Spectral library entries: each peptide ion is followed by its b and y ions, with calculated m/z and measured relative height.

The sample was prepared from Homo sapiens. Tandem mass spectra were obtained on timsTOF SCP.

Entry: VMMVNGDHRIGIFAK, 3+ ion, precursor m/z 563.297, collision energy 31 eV
231.116   300 (b2)
362.157   347 (b3)
365.218   421 (y3)
471.288   681 (y8^2)
535.324   196 (y5)
605.795   318 (b11^2)
614.333   375 (y11^2)
648.408   306 (y6)
663.867   491 (y12^2)
729.388   999 (y13^2)
735.871   427 (b13^2)
794.908   375 (y14^2)
804.509   52 (y7)
941.568   399 (y8)
1113.616   52 (y10)
1227.659   52 (y11)

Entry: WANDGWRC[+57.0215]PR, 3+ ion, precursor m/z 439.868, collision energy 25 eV
272.172   234 (y2)
294.655   596 (y4^2)
416.206   999 (y6^2)
432.202   491 (y3)
473.719   368 (y7^2)
530.741   461 (y8^2)
566.259   520 (y9^2)
588.303   280 (y4)

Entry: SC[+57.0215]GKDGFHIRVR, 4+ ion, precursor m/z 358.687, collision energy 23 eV
272.190   531 (y4^2)
274.187   340 (y2)
340.719   942 (y5^2)
414.254   510 (y6^2)
442.764   999 (y7^2)
500.278   432 (y8^2)
564.325   404 (y9^2)
592.836   631 (y10^2)

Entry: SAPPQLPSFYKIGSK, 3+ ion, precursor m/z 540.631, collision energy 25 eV
234.145   655 (y2)
291.166   888 (y3)
348.208   932 (y6^2)
404.250   999 (y4)
513.785   522 (y9^2)
532.345   522 (y5)
594.325   255 (b6)
634.356   511 (y11^2)
682.882   433 (y12^2)
695.409   266 (y6)
731.409   621 (y13^2)
842.477   100 (y7)
929.509   311 (y8)
1026.562   244 (y9)

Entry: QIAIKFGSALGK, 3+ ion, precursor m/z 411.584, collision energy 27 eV
242.150   670 (b2)
317.218   744 (y3)
388.255   531 (y4)
404.240   670 (y8^2)
460.782   914 (y9^2)
475.287   276 (y5)
496.300   776 (y10^2)
532.309   404 (y6)
679.377   999 (y7)
807.472   755 (y8)